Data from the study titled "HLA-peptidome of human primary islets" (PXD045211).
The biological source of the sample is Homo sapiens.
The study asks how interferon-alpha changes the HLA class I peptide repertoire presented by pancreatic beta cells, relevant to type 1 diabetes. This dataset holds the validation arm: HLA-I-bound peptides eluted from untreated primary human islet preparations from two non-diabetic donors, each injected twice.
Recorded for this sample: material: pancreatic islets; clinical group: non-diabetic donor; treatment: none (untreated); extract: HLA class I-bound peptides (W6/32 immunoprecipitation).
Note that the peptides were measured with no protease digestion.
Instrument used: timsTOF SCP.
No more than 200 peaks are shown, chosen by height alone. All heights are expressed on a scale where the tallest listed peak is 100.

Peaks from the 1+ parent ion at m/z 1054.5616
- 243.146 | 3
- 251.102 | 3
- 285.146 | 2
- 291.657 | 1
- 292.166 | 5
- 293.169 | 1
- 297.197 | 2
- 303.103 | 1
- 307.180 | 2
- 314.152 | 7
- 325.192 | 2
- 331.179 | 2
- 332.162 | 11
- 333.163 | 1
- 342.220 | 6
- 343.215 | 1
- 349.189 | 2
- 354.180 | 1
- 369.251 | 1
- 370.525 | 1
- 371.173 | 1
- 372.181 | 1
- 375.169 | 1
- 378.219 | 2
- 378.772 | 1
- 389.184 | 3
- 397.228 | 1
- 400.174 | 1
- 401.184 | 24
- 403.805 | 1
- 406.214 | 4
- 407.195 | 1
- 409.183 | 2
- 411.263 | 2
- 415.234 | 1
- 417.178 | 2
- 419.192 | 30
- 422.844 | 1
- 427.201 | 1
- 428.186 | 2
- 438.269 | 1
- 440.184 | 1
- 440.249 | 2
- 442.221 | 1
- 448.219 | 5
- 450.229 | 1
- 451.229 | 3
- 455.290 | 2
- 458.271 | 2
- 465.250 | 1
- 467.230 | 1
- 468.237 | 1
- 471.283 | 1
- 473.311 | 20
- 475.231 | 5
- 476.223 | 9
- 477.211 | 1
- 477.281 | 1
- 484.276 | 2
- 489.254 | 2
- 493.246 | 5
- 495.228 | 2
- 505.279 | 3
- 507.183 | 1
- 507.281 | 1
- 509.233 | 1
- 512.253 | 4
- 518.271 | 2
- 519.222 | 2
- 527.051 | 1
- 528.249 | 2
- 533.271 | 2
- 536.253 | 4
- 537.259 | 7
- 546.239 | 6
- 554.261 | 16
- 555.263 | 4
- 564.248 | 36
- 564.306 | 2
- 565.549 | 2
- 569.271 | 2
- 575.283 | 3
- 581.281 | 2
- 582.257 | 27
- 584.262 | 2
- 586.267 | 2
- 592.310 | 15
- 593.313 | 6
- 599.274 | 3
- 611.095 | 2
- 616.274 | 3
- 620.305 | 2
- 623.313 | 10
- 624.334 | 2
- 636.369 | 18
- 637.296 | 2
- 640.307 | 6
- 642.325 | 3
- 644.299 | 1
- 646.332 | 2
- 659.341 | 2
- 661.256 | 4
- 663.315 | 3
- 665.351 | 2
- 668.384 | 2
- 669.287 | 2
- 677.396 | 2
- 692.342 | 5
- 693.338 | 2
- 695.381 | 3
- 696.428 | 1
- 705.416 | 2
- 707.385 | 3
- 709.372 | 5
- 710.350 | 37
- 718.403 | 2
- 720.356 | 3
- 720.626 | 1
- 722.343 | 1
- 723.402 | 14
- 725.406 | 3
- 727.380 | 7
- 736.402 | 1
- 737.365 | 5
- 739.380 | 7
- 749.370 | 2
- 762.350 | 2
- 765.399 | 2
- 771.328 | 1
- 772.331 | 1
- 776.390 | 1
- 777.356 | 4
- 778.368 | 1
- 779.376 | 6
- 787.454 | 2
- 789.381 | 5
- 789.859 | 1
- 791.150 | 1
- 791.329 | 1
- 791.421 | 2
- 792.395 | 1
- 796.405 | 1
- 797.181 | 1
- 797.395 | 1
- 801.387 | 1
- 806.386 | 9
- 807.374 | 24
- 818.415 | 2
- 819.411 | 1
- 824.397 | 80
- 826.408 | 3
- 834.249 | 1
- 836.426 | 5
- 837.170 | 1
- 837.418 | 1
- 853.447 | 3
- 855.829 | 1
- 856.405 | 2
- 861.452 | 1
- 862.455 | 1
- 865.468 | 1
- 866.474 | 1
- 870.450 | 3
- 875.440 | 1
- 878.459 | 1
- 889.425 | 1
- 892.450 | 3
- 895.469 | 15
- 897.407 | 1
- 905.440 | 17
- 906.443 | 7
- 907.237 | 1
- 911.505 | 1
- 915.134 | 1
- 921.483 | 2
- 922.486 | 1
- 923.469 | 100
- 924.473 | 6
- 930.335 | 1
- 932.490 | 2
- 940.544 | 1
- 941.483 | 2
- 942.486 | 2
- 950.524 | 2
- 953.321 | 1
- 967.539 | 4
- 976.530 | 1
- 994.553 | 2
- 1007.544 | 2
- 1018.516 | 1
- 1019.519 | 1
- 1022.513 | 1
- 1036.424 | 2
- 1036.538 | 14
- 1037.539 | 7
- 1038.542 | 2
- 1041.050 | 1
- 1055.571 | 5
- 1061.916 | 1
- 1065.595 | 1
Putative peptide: SPFSYKNVL
Match probability: 99%
Modified residues: none
Elemental formula: C50H75N11O14
Backbone bonds with an ion: 7 of 8
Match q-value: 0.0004
Source protein: Integrin beta-1 (ITGB1, P05556)
Protein positions: 215-223
Observed mass: 1053.554 Da
Order not shown by the fragments: P2-F3
Annotated peaks:
m/z 923.47: b8
m/z 824.40: b7
m/z 710.35: b6
m/z 564.25: b5-18
m/z 419.19: b4
m/z 582.26: b5
m/z 807.37: b7-17
m/z 401.18: b4-18
m/z 473.31: y4
m/z 636.37: y5
m/z 905.44: b8-18
m/z 554.26: a5
m/z 895.47: a8
m/z 1036.54: p-18
m/z 723.40: y6
m/z 332.16: b3
m/z 623.31: internal-PFSYK
m/z 806.39: b7-18
m/z 906.44: b8-18 M+1
m/z 1037.54: p-18 M+1
m/z 342.22: internal-KNV
m/z 924.47: b8 M+1
m/z 737.37: internal-PFSYKN
m/z 692.34: b6-18
m/z 493.25: internal-SYKN
m/z 292.17: internal-YK
m/z 555.26: a5 M+1
m/z 967.54: y8
m/z 406.21: internal-YKN
m/z 853.45: y7-17
m/z 505.28: internal-YKNV
m/z 243.15: internal-KN
m/z 251.10: internal-SY
m/z 495.23: internal-PFSY
m/z 1038.54: p-18 M+2
m/z 693.34: b6-18 M+1
m/z 796.41: a7
m/z 333.16: b3 M+1
m/z 293.17: internal-YK M+1
m/z 797.40: a7 M+1